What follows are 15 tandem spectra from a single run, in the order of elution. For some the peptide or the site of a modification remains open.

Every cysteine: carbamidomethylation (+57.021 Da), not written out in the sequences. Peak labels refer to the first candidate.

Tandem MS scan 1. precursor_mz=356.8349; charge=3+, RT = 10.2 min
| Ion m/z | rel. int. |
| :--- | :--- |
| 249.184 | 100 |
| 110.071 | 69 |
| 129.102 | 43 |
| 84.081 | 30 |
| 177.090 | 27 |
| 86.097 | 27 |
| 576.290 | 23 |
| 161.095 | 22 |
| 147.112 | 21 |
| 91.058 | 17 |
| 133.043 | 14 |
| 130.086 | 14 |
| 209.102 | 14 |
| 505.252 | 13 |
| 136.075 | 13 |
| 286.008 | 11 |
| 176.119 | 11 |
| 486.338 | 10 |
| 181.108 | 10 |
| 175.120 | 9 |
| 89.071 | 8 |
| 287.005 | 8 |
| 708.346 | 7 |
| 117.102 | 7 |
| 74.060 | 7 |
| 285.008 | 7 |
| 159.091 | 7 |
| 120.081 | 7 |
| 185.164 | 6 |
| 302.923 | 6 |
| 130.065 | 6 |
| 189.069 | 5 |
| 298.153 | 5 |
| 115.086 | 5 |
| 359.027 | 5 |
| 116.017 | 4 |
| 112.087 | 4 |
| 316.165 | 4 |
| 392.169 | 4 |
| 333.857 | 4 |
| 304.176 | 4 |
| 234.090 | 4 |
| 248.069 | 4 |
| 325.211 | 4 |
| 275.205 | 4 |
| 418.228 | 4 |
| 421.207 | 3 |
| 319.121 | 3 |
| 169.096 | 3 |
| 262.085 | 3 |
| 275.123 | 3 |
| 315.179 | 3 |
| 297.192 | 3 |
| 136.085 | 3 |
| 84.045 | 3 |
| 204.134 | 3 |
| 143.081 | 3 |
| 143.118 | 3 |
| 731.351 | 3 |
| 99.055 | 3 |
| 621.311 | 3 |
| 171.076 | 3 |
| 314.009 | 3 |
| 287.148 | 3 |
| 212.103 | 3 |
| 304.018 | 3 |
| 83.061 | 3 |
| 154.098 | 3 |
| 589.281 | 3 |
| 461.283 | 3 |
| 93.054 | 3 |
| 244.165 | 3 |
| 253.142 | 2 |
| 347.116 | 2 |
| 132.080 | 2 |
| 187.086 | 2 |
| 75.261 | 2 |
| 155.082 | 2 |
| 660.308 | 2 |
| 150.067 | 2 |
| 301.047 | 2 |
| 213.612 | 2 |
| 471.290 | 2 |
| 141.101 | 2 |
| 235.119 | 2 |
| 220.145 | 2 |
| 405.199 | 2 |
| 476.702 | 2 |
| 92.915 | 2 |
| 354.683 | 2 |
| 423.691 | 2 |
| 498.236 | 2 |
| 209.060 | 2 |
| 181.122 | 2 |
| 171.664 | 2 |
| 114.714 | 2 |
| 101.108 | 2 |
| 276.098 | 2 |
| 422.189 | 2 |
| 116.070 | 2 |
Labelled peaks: 147.112 = y1 | 74.060 = y1(2+) | 275.205 = y2 | 461.283 = y3 | 621.311 = y4 | 708.346 = y5 | 405.199 = y6(2+) | 129.102 = y1-18 | 130.086 = y1-17 | 476.702 = y7-17(2+) | 84.081 = immonium K-17 | 101.108 = immonium K | 133.043 = immonium C(cam) | 159.091 = immonium W
Assignment: VCTSCWKK, probability 90%
Backbone bonds with an ion: 6 of 7

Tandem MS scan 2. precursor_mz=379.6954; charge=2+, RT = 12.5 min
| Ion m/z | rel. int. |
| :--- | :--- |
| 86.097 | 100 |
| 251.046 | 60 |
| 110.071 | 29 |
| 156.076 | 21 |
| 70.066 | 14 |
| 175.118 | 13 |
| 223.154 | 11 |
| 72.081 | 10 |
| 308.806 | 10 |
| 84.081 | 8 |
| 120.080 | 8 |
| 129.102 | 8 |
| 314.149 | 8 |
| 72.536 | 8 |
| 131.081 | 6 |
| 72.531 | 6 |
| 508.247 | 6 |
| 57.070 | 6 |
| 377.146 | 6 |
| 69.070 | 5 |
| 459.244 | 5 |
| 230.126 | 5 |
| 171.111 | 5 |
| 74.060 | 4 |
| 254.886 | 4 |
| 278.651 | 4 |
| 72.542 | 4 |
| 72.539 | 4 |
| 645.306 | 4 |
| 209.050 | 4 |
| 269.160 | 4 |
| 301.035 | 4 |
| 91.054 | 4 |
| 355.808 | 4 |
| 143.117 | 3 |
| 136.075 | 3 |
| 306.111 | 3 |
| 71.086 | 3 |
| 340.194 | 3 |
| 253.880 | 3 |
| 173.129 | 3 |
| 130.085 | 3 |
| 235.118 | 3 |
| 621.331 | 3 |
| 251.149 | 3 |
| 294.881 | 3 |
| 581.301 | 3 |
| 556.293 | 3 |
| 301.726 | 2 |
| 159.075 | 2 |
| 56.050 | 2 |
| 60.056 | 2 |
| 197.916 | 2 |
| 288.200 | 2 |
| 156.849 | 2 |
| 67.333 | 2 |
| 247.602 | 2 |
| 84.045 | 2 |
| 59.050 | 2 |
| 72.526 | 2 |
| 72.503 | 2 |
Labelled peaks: 156.076 = y1 | 269.160 = y2 | 340.194 = y3 | 645.306 = y6 | 171.111 = b2 | 251.149 = y2-18 | 581.301 = y6-64 | 314.149 = y6-18(2+) | 143.117 = a2 | 306.111 = internal GTM[+15.9949] | 377.146 = internal GTM[+15.9949]A | 74.060 = immonium T | 86.097 = immonium L/I | 110.071 = immonium H
Assignment: IGTM[+15.9949]AIH, probability 98%
Backbone bonds with an ion: 5 of 6

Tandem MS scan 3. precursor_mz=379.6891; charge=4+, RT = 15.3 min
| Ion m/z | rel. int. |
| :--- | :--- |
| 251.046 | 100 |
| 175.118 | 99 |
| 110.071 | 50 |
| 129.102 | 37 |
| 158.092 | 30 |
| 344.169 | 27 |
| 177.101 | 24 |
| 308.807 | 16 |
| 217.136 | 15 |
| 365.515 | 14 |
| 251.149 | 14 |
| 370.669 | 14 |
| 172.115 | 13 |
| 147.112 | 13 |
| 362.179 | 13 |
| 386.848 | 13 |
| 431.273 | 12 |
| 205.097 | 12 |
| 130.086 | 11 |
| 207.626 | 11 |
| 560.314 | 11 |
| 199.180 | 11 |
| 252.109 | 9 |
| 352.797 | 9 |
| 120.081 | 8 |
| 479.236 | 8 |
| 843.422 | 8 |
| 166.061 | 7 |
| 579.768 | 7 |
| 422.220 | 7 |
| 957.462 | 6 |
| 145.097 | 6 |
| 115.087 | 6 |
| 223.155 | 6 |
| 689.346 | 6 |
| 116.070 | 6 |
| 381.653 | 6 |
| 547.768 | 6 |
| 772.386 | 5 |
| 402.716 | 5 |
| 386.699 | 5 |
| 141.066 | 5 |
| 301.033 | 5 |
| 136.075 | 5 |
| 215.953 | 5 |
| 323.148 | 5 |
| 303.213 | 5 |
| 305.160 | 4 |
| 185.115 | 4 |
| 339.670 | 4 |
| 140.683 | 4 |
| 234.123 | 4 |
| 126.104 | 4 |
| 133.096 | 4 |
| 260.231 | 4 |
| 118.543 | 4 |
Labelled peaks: 175.118 = y1 | 303.213 = y2 | 431.273 = y3 | 560.314 = y4 | 579.768 = y9(2+) | 386.848 = y9(3+) | 305.160 = b5(2+) | 158.092 = y1-17 | 207.626 = y3-17(2+) | 547.768 = y9-64(2+) | 217.136 = a2 | 323.148 = internal HNA | 110.071 = immonium H
Assignment: MLLHNAM[+15.9949]EEQKR, probability 98%
Backbone bonds with an ion: 6 of 11

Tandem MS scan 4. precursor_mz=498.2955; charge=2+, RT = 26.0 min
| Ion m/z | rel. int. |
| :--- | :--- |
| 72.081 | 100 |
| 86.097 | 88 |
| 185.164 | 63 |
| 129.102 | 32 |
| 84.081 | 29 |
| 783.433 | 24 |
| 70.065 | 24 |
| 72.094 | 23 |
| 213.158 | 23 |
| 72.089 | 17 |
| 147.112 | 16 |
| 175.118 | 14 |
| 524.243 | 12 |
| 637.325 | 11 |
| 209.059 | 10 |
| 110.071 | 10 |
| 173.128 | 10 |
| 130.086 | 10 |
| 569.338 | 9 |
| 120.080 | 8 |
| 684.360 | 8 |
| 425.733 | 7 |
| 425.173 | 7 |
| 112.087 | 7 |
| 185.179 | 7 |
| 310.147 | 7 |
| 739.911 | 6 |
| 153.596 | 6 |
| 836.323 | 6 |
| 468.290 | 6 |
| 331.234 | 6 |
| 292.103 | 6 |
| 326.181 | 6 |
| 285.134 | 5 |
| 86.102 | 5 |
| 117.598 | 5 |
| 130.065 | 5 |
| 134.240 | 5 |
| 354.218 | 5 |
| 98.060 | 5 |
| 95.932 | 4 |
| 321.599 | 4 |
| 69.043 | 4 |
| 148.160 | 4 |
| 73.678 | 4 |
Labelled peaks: 147.112 = y1 | 331.234 = y3 | 468.290 = y4 | 569.338 = y5 | 684.360 = y6 | 783.433 = y7 | 213.158 = b2 | 129.102 = y1-18 | 130.086 = y1-17 | 185.164 = a2 | 310.147 = internal THA | 425.173 = internal DTHA | 72.081 = immonium V | 84.081 = immonium K-17 | 86.097 = immonium L/I | 110.071 = immonium H
Assignment: VLVDTHALK, probability 99%
Backbone bonds with an ion: 6 of 8

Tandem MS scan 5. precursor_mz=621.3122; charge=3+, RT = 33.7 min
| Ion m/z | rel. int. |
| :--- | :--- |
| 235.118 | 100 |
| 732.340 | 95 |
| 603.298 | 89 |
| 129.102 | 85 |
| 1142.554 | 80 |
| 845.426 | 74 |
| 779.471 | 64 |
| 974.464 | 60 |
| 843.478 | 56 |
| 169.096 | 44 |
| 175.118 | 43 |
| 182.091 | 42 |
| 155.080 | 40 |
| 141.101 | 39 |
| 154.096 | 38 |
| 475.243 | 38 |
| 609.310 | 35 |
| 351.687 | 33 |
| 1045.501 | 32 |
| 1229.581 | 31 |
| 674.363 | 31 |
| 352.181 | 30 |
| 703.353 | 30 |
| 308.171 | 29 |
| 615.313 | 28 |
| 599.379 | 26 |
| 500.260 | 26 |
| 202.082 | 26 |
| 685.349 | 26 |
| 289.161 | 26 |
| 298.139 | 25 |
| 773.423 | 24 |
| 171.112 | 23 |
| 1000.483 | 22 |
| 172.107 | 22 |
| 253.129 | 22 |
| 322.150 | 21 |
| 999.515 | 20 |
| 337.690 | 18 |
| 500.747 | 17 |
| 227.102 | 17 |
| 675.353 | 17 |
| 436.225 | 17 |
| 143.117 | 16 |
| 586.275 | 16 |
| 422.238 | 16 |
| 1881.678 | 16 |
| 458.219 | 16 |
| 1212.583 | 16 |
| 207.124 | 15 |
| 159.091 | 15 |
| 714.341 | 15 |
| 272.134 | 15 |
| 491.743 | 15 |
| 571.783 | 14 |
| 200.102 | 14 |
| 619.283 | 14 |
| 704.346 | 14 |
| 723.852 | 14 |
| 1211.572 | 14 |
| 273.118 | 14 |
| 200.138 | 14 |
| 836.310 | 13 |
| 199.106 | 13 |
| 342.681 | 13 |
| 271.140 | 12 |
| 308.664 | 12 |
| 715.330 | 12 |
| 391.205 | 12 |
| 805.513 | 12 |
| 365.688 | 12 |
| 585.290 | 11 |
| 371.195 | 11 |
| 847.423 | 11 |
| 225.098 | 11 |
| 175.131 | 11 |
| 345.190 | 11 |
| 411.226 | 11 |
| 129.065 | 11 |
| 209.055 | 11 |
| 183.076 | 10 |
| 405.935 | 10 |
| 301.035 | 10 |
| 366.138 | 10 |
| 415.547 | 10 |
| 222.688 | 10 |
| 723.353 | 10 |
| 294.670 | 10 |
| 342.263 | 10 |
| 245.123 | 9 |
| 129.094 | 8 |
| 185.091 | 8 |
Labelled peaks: 175.118 = y1 | 289.161 = y2 | 475.243 = y3 | 603.298 = y4 | 732.340 = y5 | 845.426 = y6 | 974.464 = y7 | 1045.501 = y8 | 1142.554 = y9 | 571.783 = y9(2+) | 1229.581 = y10 | 200.102 = b2 | 271.140 = b3 | 272.134 = y2-17 | 585.290 = y4-18 | 586.275 = y4-17 | 1211.572 = y10-18 | 723.353 = y12-18(2+) | 182.091 = b2-18 | 183.076 = b2-17 | 253.129 = b3-18 | 308.171 = b6-18(2+) | 308.664 = b6-17(2+) | 703.353 = b7-17 | 351.687 = b7-18(2+) | 352.181 = b7-17(2+) | 436.225 = b9-17(2+) | 1000.483 = b10-17 | 500.747 = b10-17(2+) | 685.349 = b13-18(2+) | 172.107 = a2 | 615.313 = precursor-18(3+) | 141.101 = internal PA-28 | 169.096 = internal PA | 185.091 = internal SP | 200.138 = internal AK | 207.124 = internal PH-28 | 225.098 = internal HS | 235.118 = internal PH | 298.139 = internal PAE | 322.150 = internal PHS | 411.226 = internal PAEL | 619.283 = internal PHSPAE | 159.091 = immonium W | 723.852 = y12-18(2+) iso1 | 1212.583 = y10-18 iso1
Assignment: QAAKPHSPAELEQWNR, probability 99%
Backbone bonds with an ion: 12 of 15

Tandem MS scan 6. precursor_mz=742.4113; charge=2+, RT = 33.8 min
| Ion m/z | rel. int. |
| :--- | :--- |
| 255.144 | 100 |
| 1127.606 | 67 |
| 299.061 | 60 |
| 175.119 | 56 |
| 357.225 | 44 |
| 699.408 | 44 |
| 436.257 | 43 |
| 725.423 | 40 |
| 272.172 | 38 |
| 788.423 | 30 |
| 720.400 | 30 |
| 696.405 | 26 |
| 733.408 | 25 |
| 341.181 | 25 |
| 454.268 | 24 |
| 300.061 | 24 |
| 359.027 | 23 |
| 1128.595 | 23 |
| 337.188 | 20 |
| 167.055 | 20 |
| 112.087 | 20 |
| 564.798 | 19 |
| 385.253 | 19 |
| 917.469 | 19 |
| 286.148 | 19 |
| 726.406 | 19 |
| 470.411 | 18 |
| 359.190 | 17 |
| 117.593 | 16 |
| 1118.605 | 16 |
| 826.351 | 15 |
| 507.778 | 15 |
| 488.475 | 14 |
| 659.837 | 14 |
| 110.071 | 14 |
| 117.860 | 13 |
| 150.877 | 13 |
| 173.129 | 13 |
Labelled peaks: 175.119 = y1 | 788.423 = y7 | 917.469 = y8 | 1127.606 = y10 | 357.225 = b3 | 696.405 = b6 | 286.148 = y2-17 | 173.129 = a2 | 733.408 = precursor-18(2+) | 112.087 = immonium R-17
Assignment: LSRPLETPSSLQR, probability 90%
Backbone bonds with an ion: 4 of 12

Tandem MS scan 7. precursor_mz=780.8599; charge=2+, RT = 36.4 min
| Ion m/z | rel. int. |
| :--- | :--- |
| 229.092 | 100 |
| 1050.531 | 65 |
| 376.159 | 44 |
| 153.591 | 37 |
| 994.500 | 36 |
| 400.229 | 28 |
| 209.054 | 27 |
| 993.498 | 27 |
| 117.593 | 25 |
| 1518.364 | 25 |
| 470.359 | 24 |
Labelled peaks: 400.229 = y4 | 229.092 = b2 | 376.159 = b3 | 1050.531 = y11-64
Assignment: NNFAGPVDAQM[+15.9949]PAGR, probability 60%; alternatively another sequence or form, probability 40%

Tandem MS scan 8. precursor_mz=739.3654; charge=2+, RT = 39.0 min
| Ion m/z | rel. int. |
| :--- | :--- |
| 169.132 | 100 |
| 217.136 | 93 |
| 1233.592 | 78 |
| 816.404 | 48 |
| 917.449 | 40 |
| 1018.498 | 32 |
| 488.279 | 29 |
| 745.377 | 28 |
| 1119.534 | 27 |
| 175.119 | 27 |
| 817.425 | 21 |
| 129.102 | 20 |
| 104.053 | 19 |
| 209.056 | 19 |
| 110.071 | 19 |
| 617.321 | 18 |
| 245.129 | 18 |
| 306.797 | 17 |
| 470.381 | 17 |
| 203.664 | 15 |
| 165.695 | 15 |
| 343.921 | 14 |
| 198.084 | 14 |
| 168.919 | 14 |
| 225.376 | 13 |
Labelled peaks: 175.119 = y1 | 488.279 = y4 | 617.321 = y5 | 745.377 = y6 | 816.404 = y7 | 917.449 = y8 | 1018.498 = y9 | 1233.592 = y12 | 245.129 = b2 | 217.136 = a2 | 104.053 = immonium M
Assignment: LMGGTTTAQEEIAR, probability 90%
Backbone bonds with an ion: 8 of 13

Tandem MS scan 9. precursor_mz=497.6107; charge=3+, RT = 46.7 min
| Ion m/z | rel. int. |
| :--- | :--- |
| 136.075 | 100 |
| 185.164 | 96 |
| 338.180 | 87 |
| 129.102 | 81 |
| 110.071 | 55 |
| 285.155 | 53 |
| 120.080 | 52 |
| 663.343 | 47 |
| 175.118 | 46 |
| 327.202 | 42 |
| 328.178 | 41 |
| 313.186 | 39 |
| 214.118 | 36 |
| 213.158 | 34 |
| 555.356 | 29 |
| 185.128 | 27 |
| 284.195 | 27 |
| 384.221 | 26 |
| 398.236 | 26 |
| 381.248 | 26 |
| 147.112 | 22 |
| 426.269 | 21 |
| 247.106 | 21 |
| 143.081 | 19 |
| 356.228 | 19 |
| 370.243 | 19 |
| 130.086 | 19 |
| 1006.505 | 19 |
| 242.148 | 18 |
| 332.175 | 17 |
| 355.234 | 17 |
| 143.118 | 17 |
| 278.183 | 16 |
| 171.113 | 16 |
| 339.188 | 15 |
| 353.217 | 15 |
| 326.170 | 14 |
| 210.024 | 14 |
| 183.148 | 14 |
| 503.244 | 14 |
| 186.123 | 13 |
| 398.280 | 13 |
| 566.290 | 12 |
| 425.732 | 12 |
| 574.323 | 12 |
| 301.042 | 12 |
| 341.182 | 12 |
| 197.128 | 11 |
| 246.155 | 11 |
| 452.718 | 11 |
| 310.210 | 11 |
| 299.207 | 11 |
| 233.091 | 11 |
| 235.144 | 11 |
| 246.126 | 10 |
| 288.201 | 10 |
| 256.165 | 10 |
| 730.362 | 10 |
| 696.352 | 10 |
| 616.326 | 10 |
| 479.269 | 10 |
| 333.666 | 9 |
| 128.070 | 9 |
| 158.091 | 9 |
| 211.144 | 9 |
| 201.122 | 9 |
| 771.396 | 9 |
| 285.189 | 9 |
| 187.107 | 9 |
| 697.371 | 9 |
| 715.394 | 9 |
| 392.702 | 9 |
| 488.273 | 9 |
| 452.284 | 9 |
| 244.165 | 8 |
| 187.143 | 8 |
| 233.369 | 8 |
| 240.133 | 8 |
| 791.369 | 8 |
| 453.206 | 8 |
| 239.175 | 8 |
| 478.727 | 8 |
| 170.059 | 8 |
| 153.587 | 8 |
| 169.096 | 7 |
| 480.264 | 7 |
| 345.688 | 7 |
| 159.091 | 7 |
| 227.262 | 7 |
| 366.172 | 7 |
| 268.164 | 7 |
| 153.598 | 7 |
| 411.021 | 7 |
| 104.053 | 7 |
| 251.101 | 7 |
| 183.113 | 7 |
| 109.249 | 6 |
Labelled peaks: 175.118 = y1 | 338.180 = y2 | 453.206 = y3 | 566.290 = y4 | 663.343 = y5 | 332.175 = y5(2+) | 1006.505 = y8 | 213.158 = b2 | 715.394 = b7 | 158.091 = y1-17 | 185.164 = a2 | 326.170 = internal PLD | 136.075 = immonium Y
Assignment: VLSGKTEIPLDYR, probability 99%
Backbone bonds with an ion: 8 of 12

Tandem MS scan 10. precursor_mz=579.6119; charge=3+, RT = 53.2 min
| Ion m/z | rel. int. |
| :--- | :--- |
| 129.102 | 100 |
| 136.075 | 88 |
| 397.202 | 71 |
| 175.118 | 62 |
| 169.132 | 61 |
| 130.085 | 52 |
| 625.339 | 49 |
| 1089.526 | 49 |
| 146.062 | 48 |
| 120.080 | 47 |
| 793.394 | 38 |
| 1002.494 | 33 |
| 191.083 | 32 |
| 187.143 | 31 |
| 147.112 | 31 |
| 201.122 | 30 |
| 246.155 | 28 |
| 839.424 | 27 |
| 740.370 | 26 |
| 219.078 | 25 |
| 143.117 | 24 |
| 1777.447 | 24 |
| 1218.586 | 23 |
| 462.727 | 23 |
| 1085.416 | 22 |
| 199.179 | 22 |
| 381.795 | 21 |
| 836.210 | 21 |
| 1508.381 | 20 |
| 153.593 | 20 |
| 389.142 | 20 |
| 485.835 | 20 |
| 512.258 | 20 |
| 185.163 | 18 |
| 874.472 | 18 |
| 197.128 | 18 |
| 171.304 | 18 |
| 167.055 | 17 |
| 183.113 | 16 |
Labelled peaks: 175.118 = y1 | 246.155 = y2 | 512.258 = y4 | 625.339 = y5 | 740.370 = y6 | 839.424 = y7 | 1002.494 = y8 | 1089.526 = y9 | 219.078 = b2 | 389.142 = b4-18 | 191.083 = a2 | 136.075 = immonium Y
Assignment: MSSTIQSYVDLHEAR, probability 99%
Backbone bonds with an ion: 9 of 14

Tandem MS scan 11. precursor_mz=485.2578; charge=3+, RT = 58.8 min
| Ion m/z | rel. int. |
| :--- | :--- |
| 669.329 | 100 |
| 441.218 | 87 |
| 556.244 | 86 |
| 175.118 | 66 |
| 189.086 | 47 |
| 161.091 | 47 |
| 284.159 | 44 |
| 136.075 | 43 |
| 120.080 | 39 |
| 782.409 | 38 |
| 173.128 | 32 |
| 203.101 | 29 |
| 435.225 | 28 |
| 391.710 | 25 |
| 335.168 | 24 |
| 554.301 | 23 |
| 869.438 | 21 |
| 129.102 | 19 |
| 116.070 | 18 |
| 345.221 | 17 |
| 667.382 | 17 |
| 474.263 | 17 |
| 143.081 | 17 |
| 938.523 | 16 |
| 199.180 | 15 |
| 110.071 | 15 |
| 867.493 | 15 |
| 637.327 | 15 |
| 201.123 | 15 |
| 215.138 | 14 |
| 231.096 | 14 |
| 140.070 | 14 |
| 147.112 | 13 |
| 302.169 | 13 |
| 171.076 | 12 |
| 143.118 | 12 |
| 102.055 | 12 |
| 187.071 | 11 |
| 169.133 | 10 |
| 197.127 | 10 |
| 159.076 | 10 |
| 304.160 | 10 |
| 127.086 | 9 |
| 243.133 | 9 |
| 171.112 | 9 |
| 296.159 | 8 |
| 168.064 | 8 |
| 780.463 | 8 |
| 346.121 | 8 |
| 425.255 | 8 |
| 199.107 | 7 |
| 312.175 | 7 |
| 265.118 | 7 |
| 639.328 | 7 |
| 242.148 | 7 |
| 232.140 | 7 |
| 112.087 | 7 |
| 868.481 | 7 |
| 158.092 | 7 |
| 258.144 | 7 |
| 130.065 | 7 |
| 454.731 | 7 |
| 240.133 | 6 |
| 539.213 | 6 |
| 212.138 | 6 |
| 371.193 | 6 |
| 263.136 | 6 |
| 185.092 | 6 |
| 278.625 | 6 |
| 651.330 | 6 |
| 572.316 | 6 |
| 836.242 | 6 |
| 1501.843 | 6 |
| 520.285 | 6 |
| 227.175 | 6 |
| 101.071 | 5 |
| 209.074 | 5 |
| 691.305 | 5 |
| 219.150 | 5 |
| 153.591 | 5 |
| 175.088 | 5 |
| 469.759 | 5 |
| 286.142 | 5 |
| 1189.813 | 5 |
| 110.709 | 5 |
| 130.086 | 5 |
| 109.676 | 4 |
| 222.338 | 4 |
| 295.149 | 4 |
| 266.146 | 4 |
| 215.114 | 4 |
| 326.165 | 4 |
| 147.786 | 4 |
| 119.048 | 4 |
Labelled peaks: 175.118 = y1 | 312.175 = y2 | 425.255 = y3 | 554.301 = y4 | 667.382 = y5 | 780.463 = y6 | 867.493 = y7 | 938.523 = y8 | 231.096 = b2 | 346.121 = b3 | 158.092 = y1-17 | 295.149 = y2-17 | 203.101 = a2 | 102.055 = immonium E | 110.071 = immonium H | 112.087 = immonium R-17
Assignment: TEDAVASLIEIHR, probability 99%
Backbone bonds with an ion: 10 of 12

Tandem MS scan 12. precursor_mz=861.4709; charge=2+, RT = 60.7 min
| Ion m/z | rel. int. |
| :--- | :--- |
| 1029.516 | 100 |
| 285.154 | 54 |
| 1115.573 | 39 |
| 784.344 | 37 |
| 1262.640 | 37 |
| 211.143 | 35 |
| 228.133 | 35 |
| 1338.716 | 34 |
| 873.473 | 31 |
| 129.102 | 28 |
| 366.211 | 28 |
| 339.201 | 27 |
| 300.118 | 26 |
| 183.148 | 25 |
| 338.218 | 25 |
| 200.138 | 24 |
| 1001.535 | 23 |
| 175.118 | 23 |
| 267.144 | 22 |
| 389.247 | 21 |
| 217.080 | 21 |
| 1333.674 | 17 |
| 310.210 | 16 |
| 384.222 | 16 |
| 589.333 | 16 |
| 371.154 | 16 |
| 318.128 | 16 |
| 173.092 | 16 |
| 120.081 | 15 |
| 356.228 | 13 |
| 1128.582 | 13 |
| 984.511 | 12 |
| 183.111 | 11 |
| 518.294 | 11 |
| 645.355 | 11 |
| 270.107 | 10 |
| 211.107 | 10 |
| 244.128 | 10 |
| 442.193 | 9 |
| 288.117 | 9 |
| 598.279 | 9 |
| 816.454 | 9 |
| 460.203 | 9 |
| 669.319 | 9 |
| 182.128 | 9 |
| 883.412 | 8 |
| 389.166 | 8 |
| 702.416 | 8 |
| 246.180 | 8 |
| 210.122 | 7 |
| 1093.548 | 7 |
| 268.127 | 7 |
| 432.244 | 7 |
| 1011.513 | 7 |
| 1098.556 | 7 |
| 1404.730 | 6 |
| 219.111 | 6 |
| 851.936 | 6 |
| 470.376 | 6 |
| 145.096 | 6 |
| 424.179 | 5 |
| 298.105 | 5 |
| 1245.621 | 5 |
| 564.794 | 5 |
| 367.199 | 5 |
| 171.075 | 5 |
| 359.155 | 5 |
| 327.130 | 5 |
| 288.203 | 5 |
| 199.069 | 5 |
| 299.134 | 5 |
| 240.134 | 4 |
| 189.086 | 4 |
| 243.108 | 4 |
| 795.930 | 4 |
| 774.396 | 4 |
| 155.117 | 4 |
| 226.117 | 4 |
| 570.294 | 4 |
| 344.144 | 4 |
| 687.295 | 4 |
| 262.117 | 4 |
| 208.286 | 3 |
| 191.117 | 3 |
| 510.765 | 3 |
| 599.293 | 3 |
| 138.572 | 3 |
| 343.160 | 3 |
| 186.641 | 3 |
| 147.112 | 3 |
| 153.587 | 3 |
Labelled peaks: 147.112 = y1 | 246.180 = y2 | 432.244 = y4 | 645.355 = y7 | 774.396 = y8 | 1029.516 = y11 | 1128.582 = y12 | 564.794 = y12(2+) | 1338.716 = y14 | 228.133 = b2 | 285.154 = b3 | 384.222 = b4 | 129.102 = y1-18 | 1011.513 = y11-18 | 210.122 = b2-18 | 211.107 = b2-17 | 267.144 = b3-18 | 268.127 = b3-17 | 366.211 = b4-18 | 367.199 = b4-17 | 200.138 = a2 | 356.228 = a4 | 270.107 = internal GTE-18 | 288.117 = internal GTE | 310.210 = internal VPI | 343.160 = internal EGGV | 442.193 = internal PGTEG
Assignment: QVGVPIVPGTEGGVADVK, probability 99%
Backbone bonds with an ion: 10 of 17
Looks chimeric with: TDTAAFNQGNLAETLR (2+, m/z 861.42): 175.118 = y1 | 217.080 = b2 | 288.203 = y2 | 318.128 = b3 | 389.166 = b4 | 389.247 = y3 | 460.203 = b5 | 518.294 = y4 | 816.454 = y7 | 873.473 = y8 | 1001.535 = y9 | 1115.573 = y10 | 1262.640 = y11 | 1333.674 = y12

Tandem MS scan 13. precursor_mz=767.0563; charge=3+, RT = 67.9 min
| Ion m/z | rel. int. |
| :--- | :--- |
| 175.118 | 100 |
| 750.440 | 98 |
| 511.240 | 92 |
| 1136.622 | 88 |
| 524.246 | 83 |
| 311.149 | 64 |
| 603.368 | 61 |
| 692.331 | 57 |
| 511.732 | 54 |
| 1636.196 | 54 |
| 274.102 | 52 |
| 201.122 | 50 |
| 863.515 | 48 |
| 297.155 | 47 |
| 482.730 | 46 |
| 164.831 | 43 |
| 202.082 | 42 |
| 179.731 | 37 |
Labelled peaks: 603.368 = y5 | 750.440 = y6 | 863.515 = y7 | 1136.622 = y10 | 524.246 = b5 | 311.149 = b6(2+) | 692.331 = b7 | 482.730 = b10(2+) | 511.240 = b11(2+) | 201.122 = a2 | 202.082 = internal SGG | 274.102 = internal ASD | 297.155 = internal PAQ
Assignment: LDHASPAQSGGAASDALFIETIK, probability 90%
Backbone bonds with an ion: 9 of 22

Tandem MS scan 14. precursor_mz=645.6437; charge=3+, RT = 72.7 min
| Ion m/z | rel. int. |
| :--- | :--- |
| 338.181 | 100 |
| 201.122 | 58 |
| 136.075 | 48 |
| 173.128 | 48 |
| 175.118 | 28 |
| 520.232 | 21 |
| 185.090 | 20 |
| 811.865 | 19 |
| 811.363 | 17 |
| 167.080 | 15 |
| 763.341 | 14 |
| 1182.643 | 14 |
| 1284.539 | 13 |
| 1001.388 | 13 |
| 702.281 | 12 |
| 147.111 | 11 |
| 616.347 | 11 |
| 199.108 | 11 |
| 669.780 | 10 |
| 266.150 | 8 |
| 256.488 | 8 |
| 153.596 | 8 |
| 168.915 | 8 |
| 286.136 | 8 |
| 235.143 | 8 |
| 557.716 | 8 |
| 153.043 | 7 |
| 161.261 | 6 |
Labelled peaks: 175.118 = y1 | 338.181 = y2 | 520.232 = y7(2+) | 669.780 = y10(2+) | 811.363 = y13(2+) | 201.122 = b2 | 173.128 = a2 | 167.080 = internal PS-18 | 185.090 = internal PS | 136.075 = immonium Y | 811.865 = y13(2+) iso1
Assignment: SLLPSVPSDWRDEDYR, probability 90%
Backbone bonds with an ion: 6 of 15

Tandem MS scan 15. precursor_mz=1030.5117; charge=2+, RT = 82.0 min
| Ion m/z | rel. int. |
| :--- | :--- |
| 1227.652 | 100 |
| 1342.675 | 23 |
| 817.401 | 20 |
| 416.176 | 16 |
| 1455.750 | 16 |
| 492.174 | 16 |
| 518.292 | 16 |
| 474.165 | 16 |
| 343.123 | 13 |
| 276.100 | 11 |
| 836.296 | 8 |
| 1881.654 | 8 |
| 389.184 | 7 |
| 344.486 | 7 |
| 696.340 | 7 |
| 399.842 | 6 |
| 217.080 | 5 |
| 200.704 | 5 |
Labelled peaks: 518.292 = y4 | 817.401 = y7 | 1227.652 = y11 | 1342.675 = y12 | 1455.750 = y13 | 217.080 = b2 | 492.174 = b5 | 343.123 = b4-18 | 474.165 = b5-18 | 276.100 = internal SGM | 389.184 = internal SGMI
Assignment: SESGMILDPVTISPDETIR, probability 90%
Backbone bonds with an ion: 7 of 18

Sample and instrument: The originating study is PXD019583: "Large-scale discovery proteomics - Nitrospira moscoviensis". In terms of species, the sample is from Nitrospira moscoviensis. Experimental condition: run type: fraction series; strain: M-1; genome: NZ_CP011801.1; material: cells; medium: NOB mineral salts medium with nitrite; setting: membrane bioreactor, steady state; extract: soluble protein fraction, high pH reversed-phase fractionated; fraction: high pH fraction 4. Proteolysis was carried out with trypsin. Recorded on Q Exactive.